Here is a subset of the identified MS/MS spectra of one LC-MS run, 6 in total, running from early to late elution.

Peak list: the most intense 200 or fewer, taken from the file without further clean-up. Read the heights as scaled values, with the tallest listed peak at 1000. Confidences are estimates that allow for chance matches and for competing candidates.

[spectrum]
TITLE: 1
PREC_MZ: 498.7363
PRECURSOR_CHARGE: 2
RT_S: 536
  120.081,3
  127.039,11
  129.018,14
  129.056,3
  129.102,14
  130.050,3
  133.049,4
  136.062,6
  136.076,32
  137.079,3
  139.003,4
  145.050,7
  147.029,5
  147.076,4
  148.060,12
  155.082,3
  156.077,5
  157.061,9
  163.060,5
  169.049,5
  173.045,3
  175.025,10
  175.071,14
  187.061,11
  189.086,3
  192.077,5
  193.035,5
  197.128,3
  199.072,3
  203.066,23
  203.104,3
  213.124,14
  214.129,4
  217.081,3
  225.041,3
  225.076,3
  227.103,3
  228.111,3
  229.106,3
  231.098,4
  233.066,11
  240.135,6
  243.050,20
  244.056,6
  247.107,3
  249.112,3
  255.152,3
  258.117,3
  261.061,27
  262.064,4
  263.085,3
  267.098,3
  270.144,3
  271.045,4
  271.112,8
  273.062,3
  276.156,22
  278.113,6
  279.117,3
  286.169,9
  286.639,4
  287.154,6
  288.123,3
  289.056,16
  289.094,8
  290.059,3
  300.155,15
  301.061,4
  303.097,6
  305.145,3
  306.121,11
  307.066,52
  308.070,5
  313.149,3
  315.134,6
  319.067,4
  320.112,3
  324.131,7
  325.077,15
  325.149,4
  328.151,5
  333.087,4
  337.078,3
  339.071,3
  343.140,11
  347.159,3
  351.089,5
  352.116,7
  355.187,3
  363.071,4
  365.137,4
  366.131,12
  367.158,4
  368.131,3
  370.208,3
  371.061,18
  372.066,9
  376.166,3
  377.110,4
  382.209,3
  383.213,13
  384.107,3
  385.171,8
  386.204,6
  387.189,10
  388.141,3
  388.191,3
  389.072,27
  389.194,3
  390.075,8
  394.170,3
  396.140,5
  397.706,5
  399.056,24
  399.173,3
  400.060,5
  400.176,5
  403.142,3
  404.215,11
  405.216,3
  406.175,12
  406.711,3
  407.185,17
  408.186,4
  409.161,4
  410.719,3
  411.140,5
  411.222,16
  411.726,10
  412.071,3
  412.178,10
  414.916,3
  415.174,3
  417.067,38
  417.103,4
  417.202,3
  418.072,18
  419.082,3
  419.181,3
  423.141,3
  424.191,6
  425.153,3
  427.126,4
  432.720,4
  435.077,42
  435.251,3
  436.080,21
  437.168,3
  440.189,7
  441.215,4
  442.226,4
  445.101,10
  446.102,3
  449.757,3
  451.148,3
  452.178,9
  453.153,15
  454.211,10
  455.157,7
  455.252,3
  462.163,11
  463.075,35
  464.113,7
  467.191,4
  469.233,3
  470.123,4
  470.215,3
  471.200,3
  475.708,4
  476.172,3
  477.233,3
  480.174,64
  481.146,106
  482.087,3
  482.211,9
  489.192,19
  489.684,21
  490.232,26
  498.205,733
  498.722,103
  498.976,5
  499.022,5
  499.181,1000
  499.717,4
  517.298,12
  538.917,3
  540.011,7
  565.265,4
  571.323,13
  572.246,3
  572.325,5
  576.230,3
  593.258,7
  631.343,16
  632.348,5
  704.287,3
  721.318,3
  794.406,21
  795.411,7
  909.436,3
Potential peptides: {"SDYNIQKE": "99%"}
Matched intensity: 9%
Precursor neutral mass: 995.458 Da
Peak annotations: 148.06: y1; 276.16: y2; 404.22: y3; 517.30: y4; 631.34: y5; 794.41: y6; 397.71: y6^2+; 909.44: y7; 203.07: b2; 366.13: b3; 480.17: b4; 593.26: b5; 721.32: b6; 130.05: y1-H2O; 386.20: y3-H2O; 387.19: y3-NH3; 462.16: b4-H2O; 576.23: b5-NH3; 704.29: b6-NH3; 175.07: a2; 452.18: a4; 565.27: a5; 136.08: imm Y; 137.08: imm Y isotope; 388.19: y3-NH3 isotope; 405.22: y3 isotope; 632.35: y5 isotope; 795.41: y6 isotope

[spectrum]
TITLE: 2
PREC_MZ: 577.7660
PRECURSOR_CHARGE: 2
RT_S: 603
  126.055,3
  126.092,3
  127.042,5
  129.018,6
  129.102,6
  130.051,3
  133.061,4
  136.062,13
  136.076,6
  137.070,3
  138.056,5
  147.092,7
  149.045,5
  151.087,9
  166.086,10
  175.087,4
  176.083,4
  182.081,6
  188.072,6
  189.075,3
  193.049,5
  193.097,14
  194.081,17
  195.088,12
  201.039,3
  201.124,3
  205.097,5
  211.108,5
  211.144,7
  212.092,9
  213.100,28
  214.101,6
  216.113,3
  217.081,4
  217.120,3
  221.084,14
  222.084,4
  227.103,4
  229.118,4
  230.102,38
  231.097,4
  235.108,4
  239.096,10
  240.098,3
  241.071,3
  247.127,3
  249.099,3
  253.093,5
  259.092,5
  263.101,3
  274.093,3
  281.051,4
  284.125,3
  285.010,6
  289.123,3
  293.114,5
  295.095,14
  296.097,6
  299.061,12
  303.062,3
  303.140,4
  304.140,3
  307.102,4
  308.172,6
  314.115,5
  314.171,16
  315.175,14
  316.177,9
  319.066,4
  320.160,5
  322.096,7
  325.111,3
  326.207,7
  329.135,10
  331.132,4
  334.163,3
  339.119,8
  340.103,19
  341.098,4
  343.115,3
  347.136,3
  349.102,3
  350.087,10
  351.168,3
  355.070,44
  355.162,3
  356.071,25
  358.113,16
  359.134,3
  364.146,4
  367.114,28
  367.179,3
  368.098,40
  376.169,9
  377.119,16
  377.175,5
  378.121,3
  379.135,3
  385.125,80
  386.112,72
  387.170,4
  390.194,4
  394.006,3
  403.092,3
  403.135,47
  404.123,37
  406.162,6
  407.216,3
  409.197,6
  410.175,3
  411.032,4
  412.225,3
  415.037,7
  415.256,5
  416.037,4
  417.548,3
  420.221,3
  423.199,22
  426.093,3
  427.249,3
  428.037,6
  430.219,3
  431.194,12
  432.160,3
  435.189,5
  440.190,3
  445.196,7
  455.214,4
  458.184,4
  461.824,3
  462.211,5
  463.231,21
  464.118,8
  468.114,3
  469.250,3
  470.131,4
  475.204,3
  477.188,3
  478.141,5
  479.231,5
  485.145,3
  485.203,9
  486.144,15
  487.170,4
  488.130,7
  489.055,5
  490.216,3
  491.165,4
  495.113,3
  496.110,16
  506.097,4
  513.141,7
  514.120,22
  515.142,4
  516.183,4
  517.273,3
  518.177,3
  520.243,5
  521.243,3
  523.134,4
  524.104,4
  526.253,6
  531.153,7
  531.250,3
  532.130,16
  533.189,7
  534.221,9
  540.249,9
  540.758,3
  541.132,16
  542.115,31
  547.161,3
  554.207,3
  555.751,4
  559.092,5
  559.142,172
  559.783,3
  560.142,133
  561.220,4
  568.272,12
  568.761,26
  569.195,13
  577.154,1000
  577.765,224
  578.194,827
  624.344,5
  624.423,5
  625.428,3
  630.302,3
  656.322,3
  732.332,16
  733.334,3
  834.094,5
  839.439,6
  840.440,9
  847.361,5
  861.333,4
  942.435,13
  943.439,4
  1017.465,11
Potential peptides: {"HGIDPTGTYHG": "90%"}
Matched intensity: 10%
Precursor neutral mass: 1153.517 Da
Peak annotations: 213.10: y2; 732.33: y7; 847.36: y8; 1017.47: y10; 195.09: b2; 308.17: b3; 423.20: b4; 942.44: b9; 540.25: b10^2+; 531.25: b10-H2O^2+; 568.76: prec-H2O^2+; 577.77: prec^2+; 136.08: imm Y; 214.10: y2 isotope; 733.33: y7 isotope; 943.44: b9 isotope

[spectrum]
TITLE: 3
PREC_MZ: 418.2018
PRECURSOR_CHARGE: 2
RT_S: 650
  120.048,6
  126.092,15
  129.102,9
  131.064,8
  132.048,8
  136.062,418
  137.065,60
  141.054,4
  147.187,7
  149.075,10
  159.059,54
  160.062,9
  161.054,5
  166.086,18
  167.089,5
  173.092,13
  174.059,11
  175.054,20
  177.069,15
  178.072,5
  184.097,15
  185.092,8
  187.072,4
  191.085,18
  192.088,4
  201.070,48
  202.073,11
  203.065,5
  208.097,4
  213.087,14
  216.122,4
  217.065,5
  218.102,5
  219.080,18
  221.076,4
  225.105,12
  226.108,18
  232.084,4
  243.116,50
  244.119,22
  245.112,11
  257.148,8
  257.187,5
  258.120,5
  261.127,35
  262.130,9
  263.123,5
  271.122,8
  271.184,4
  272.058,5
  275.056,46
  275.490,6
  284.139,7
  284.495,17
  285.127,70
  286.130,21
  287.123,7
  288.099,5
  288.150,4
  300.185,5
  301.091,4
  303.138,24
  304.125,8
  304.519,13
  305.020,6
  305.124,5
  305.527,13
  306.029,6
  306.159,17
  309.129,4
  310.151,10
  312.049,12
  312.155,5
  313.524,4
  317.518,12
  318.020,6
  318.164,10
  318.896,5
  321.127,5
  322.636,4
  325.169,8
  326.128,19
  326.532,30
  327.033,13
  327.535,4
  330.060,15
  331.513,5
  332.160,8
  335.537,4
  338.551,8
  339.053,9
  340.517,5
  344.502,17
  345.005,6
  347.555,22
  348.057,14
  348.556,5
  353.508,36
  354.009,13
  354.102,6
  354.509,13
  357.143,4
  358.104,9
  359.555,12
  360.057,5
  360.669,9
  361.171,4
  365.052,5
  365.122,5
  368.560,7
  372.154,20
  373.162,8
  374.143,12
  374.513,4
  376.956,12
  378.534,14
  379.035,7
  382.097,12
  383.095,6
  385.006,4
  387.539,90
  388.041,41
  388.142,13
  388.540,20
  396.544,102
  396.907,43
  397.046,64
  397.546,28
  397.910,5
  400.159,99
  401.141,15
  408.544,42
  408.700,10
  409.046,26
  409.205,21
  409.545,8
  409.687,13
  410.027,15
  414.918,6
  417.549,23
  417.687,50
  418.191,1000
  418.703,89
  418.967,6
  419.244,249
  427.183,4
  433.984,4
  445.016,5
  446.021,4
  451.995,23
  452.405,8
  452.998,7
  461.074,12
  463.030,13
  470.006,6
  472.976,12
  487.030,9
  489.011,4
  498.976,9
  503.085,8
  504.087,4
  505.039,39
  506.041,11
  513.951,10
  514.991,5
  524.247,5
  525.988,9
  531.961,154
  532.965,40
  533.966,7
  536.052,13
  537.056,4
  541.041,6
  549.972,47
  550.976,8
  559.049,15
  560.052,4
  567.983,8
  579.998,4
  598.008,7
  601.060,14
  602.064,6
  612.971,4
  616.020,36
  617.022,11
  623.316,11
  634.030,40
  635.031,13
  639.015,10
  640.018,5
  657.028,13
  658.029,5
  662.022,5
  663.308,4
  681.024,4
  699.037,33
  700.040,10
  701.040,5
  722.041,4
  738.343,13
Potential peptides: {"PDVDVHGP": "90%"}
Matched intensity: 3%
Source protein: Neuroblast differentiation-associated protein AHNAK (AHNAK, Q09666)
Precursor neutral mass: 834.389 Da
Peak annotations: 173.09: y2; 310.15: y3; 524.25: y5; 623.32: y6; 738.34: y7; 213.09: b2; 312.16: b3; 427.18: b4; 663.31: b6; 332.16: b6^2+; 360.67: b7^2+; 185.09: a2; 409.69: prec-NH3^2+; 361.17: b7^2+ isotope

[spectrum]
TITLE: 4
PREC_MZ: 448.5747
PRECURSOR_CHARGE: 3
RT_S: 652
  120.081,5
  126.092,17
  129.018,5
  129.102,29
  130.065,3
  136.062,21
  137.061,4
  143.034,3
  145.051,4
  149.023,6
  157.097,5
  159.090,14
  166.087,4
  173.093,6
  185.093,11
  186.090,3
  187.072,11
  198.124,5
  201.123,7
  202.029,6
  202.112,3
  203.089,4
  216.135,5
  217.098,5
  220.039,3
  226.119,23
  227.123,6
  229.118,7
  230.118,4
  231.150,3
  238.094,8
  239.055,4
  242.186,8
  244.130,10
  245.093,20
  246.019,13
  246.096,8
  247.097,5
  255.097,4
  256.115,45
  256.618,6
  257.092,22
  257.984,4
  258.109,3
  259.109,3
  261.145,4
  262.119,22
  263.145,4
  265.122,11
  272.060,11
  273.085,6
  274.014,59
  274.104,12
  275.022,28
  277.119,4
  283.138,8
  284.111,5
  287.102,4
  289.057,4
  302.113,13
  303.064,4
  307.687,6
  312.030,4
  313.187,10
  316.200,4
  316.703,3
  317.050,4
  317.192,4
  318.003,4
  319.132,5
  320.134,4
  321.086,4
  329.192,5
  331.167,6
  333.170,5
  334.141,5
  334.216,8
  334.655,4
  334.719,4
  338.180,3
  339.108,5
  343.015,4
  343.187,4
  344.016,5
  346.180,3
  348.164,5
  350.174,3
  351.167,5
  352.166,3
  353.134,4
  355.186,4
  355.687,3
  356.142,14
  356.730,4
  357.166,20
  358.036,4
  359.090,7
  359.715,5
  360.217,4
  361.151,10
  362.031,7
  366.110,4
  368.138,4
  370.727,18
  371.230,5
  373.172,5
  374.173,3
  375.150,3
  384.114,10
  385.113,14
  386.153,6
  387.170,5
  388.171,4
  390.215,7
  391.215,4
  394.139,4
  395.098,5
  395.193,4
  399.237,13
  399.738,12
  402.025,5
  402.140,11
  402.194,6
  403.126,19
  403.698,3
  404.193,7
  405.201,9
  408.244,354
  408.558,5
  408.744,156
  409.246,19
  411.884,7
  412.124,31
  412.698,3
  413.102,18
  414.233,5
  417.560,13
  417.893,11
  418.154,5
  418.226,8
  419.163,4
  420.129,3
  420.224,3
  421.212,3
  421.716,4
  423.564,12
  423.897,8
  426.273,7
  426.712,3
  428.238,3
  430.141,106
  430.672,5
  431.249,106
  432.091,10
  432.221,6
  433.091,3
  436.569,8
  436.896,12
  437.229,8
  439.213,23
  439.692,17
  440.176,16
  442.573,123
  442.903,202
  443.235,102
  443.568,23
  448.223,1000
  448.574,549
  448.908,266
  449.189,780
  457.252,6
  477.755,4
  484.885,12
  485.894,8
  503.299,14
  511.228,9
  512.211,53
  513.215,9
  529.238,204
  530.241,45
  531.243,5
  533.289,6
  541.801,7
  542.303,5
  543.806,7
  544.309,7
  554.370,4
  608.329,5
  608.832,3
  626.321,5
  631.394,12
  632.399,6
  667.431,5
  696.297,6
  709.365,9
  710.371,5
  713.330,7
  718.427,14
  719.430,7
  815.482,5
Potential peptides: {"QERDPSKIKWG": "99%"}
Matched intensity: 45%
Source protein: Glyceraldehyde-3-phosphate dehydrogenase (GAPDH, P04406)
Precursor neutral mass: 1342.702 Da
Peak annotations: 262.12: y2; 390.22: y3; 503.30: y4; 631.39: y5; 316.20: y5^2+; 718.43: y6; 359.72: y6^2+; 815.48: y7; 408.24: y7^2+; 543.81: y9^2+; 608.33: y10^2+; 258.11: b2; 529.24: b4; 265.12: b4^2+; 713.33: b6; 357.17: b6^2+; 421.21: b7^2+; 477.76: b8^2+; 541.80: b9^2+; 307.69: y5-NH3^2+; 399.24: y7-H2O^2+; 511.23: b4-H2O; 512.21: b4-NH3; 256.12: b4-H2O^2+; 696.30: b6-NH3; 348.16: b6-H2O^2+; 412.70: b7-NH3^2+; 533.29: b9-NH3^2+; 230.12: a2; 442.57: prec-H2O^3+; 442.90: prec-NH3^3+; 448.57: prec^3+; 157.10: internal PS-CO; 185.09: internal PS; 198.12: internal SK-H2O; 216.14: internal SK; 242.19: internal KI; 313.19: internal PSK; 426.27: internal PSKI; 554.37: internal PSKIK; 159.09: imm W; 256.62: b4-H2O^2+ isotope; 316.70: y5^2+ isotope; 360.22: y6^2+ isotope; 391.22: y3 isotope; 399.74: y7-H2O^2+ isotope; 408.74: y7^2+ isotope; 409.25: y7^2+ 2nd isotope; 443.24: prec-NH3^3+ isotope; 443.57: prec-NH3^3+ 2nd isotope; 448.91: prec^3+ isotope; 513.22: b4-NH3 isotope; 530.24: b4 isotope; 531.24: b4 2nd isotope; 542.30: b9^2+ isotope; 544.31: y9^2+ isotope; 608.83: y10^2+ isotope; 632.40: y5 isotope; 719.43: y6 isotope

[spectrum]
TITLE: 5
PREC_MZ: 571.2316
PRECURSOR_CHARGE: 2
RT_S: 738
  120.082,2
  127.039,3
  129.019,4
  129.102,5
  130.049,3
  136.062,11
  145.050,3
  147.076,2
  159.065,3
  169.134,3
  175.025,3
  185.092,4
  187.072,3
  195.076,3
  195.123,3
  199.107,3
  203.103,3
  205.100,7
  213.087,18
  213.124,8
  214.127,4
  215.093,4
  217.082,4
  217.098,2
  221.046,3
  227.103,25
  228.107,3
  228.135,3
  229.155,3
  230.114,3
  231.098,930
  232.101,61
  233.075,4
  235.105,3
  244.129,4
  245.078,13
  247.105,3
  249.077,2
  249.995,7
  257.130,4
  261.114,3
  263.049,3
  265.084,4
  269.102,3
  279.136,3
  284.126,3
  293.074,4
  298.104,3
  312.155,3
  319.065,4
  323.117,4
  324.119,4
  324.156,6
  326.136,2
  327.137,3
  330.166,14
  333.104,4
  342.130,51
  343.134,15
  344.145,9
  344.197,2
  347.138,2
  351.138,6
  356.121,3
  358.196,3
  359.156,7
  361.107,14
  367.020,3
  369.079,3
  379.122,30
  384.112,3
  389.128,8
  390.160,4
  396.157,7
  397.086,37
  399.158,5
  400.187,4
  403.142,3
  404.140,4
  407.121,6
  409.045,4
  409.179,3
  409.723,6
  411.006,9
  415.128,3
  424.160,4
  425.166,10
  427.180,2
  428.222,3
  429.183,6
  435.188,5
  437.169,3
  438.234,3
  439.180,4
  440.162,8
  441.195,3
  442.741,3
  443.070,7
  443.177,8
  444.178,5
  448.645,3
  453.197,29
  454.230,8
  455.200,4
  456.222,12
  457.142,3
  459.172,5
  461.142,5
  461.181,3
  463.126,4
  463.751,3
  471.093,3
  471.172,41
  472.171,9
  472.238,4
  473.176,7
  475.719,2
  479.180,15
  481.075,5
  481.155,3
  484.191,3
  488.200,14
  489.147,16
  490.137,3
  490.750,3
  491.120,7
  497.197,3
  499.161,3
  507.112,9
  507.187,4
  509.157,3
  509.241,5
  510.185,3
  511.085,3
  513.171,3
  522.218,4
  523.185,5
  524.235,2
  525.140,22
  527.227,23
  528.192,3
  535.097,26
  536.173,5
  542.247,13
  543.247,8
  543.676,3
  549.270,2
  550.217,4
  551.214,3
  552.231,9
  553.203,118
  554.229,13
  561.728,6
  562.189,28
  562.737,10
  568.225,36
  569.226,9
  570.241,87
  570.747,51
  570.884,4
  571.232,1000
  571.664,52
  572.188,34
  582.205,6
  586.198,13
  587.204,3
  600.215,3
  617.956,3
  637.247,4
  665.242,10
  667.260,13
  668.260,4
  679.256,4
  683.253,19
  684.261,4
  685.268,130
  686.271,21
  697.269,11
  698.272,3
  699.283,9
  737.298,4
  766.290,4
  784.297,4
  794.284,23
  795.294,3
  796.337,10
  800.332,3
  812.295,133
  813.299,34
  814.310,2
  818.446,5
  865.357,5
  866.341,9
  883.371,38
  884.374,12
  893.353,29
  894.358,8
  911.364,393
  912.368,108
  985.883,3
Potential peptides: {"DPEPEDEVPD": "99%"}
Matched intensity: 75%
Source protein: Small ribosomal subunit protein uS5m (MRPS5, P82675)
Precursor neutral mass: 1140.449 Da
Peak annotations: 231.10: y2; 330.17: y3; 800.33: y7; 213.09: b2; 342.13: b3; 439.18: b4; 568.23: b5; 683.25: b6; 812.30: b7; 911.36: b8; 312.16: y3-H2O; 441.20: y4-H2O; 685.27: y6-H2O; 195.08: b2-H2O; 550.22: b5-H2O; 665.24: b6-H2O; 794.28: b7-H2O; 893.35: b8-H2O; 185.09: a2; 784.30: a7; 883.37: a8; 571.23: prec^2+; 199.11: internal PE-CO; 217.08: internal ED-CO; 227.10: internal PE; 245.08: internal ED; 324.16: internal PEP; 326.14: internal DEV-H2O; 344.15: internal DEV; 453.20: internal PEPE; 471.17: internal EPED; 570.24: internal PEDEV; 697.27: internal PEPEDE; 228.11: internal PE isotope; 232.10: y2 isotope; 343.13: b3 isotope; 472.17: internal EPED isotope; 569.23: b5 isotope; 684.26: b6 isotope; 686.27: y6-H2O isotope; 698.27: internal PEPEDE isotope; 795.29: b7-H2O isotope; 813.30: b7 isotope; 884.37: a8 isotope; 894.36: b8-H2O isotope; 912.37: b8 isotope

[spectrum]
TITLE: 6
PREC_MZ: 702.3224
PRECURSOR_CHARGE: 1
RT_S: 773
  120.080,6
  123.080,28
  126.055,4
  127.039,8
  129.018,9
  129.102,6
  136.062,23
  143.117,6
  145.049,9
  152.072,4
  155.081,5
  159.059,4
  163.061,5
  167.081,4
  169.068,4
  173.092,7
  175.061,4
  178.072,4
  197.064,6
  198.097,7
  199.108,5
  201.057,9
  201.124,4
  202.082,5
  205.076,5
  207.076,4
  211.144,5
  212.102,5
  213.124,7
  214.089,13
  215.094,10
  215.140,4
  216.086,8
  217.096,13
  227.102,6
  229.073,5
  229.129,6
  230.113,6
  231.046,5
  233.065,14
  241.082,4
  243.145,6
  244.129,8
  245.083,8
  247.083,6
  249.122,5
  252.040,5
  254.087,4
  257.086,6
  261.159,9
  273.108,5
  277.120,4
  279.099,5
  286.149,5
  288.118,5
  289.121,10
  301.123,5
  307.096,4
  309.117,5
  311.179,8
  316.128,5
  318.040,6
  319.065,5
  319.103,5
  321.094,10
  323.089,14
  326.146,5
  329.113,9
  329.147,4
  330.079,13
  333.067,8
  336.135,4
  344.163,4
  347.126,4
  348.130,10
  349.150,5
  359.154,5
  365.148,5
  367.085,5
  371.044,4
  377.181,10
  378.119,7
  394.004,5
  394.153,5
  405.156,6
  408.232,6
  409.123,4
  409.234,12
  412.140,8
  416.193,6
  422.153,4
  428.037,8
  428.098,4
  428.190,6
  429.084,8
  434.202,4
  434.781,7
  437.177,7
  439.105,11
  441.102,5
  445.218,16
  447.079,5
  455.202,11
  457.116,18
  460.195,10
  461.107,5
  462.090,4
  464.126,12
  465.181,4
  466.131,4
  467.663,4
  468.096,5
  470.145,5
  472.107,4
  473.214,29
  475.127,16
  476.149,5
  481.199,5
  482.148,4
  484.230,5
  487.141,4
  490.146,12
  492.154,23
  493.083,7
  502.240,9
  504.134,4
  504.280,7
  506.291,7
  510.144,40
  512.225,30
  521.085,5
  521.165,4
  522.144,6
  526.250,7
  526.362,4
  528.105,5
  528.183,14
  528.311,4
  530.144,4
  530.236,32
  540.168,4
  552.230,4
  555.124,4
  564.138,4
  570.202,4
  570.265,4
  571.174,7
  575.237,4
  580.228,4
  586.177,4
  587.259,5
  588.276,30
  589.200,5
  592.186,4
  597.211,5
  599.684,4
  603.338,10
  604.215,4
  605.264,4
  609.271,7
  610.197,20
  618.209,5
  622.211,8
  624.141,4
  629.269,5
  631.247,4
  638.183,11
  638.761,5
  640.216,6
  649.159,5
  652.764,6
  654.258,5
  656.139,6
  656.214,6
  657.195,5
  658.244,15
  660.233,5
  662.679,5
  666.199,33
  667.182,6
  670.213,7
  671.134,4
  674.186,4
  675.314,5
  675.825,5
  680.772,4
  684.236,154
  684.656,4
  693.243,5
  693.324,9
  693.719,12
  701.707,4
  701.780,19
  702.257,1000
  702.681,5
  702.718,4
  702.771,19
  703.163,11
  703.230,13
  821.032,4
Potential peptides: {"GGPGGFGPG": "90%"}
Matched intensity: 8%
Precursor neutral mass: 701.315 Da
Peak annotations: 173.09: y2; 230.11: y3; 377.18: y4; 434.20: y5; 588.28: y7; 212.10: b3; 326.15: b5; 473.21: b6; 530.24: b7; 155.08: y2-H2O; 455.20: b6-H2O; 512.23: b7-H2O; 445.22: a6; 502.24: a7; 120.08: imm F

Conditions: Sample origin: Homo sapiens. Sample details: strain: A375; material: melanoma cells; genotype: wild type; extract: MHC class I immunopeptides (mild acid elution); method: Orbitrap Astral, data dependent acquisition. Undigested sample; no protease applied. For these spectra the fragmentation method was HCD.